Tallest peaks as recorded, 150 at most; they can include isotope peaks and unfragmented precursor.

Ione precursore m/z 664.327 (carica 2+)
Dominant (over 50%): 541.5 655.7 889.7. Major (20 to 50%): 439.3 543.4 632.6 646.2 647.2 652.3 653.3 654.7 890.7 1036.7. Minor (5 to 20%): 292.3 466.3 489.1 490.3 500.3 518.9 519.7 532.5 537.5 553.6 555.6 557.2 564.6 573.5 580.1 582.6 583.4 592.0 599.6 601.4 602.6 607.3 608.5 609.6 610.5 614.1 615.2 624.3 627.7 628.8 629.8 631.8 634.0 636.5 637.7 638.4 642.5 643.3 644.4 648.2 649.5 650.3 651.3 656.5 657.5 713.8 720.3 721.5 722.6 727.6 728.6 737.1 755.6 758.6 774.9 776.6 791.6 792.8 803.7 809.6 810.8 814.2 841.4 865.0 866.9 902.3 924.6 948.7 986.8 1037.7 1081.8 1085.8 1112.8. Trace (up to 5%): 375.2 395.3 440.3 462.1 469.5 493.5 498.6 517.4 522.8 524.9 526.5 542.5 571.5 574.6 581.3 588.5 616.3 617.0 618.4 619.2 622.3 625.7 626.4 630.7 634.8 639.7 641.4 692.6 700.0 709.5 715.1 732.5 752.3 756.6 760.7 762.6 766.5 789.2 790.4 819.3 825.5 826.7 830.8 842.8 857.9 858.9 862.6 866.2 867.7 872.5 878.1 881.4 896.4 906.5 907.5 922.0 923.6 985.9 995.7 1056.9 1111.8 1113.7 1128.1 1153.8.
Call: YQM(ox)PALAAAGYR (0.99)
Molecular formula: C59H90N16O17S; Share of listed intensity explained: 26%; Backbone bonds with an ion: 8 of 11; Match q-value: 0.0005; Neutral mass: 1326.639 Da
Fragment assignments:
292.3	b2+
395.3	y3+
439.3	b3+
440.3	b3+ 13C
466.3	y4+
518.9	y10++
537.5	y5+
607.3	b5+
608.5	y6+
655.7	precursor-H2O++
721.5	y7+
791.6	b7+
792.8	b7+ 13C
862.6	b8+
889.7	y9+
890.7	y9+ 13C
1036.7	y10+
1037.7	y10+ 13C
1153.8	b11+

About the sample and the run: Biological source: Selaginella moellendorffii. The sample: run type: fraction series; material: green tissue; extract: native protein extract, size exclusion chromatography; fraction: SEC fraction 23. The proteins had been digested by trypsin. Acquisition was done on Orbitrap Fusion Lumos. Expect fragment mass errors of up to 0.5 m/z.